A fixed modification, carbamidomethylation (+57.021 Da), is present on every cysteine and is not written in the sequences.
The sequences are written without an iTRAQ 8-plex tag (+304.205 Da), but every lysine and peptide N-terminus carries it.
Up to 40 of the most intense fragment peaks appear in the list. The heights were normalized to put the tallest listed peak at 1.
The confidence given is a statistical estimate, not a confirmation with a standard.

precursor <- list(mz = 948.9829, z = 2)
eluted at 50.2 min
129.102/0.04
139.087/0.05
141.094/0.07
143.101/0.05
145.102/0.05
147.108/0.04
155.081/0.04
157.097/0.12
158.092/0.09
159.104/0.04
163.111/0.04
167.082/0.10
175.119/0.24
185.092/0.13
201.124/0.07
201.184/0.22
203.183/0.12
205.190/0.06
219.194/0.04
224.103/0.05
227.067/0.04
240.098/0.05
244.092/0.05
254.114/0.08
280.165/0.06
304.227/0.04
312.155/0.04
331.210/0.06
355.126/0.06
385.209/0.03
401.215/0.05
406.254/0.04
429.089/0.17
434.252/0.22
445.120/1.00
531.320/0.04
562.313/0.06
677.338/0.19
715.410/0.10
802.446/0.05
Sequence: EQDIM(ox)ASSPSLSGVR
Posterior probability: 99%
PTMs: oxidation on M5 | Chemical formula: C71[13C]7H133N22[15N]O29S | Mass error: -2.8 ppm | Bonds covered: 8 of 14 | From protein: DNA primase large subunit (Prim2, O89044) | Observed mass: 1895.951 Da | Order not fixed by the main ion series: I4-S7, P9-S10, L11-S12, G13-V14
Peak assignments: y1 (175.119), y3 (331.210), y5 (531.320), y7 (715.410), y8 (802.446), b1 (434.252), b2 (562.313), b3 (677.338), y1-NH3 (158.092), y4-NH3 (401.215), a1 (406.254), internal SPSL (385.209)

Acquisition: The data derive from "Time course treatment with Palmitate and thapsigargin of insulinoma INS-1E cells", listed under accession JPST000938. Organism(s): Rattus rattus. Sample conditions: material: INS-1E insulinoma cells; strain: INS-1E. Enzyme: trypsin. Measured on LTQ Orbitrap Velos (HCD).